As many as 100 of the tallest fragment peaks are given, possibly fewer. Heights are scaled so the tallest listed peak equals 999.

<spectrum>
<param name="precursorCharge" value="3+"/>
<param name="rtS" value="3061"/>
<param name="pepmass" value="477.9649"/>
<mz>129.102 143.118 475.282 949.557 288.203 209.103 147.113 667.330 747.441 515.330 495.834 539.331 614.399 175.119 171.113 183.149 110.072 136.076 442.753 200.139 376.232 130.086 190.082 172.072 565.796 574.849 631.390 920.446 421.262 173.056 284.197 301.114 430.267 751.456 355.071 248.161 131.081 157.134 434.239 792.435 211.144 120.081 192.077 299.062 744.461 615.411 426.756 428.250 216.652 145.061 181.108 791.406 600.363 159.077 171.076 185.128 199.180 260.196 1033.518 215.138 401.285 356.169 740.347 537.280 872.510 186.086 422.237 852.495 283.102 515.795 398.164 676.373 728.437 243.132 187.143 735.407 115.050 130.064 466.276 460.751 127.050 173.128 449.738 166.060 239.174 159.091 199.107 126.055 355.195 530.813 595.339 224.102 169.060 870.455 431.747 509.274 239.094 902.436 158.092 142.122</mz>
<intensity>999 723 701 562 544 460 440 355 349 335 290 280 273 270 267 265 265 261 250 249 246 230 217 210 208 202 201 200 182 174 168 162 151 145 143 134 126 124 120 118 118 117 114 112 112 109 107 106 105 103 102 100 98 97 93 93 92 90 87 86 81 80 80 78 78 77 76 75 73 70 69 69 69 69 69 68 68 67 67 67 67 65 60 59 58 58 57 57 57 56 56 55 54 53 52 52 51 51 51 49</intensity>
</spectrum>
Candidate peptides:
1. GLLAKPTHVNIIR (secure)
PTMs: none
Chemical formula: C65H114N20O16
Monoisotopic mass: 1430.8722 Da
Share of listed intensity explained: 35%
Bond coverage: 11 of 12
From protein: Ornithine aminotransferase (A0A0F7SRA4)
Position in protein: 390-402
Taxon: Phaffia rhodozyma
Residues whose order the peaks leave open: G1-L2
Fragment annotation:
143.12  a2
475.28  y8++
949.56  y8
288.20  y2
515.33  y4
539.33  y9++
614.40  y5
175.12  y1
171.11  b2
110.07  Imm-H
376.23  y6++
574.85  y10++
631.39  y11++
421.26  y11+++
284.20  b3
751.46  y6
426.76  y7++
401.29  y3
466.28  y8-H2O++
530.81  y9-NH3++
158.09  y1-NH3

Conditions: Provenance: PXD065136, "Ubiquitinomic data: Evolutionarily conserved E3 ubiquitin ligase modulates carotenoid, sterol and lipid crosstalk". Source species: Phaffia rhodozyma. The sample: strain: CBS 6938; genotype: wild type; material: cells; time: 12 h culture; extract: K-ε-GG ubiquitin remnant peptide enrichment. Digestion was done with trypsin. Measured on Q Exactive HF-X (HCD).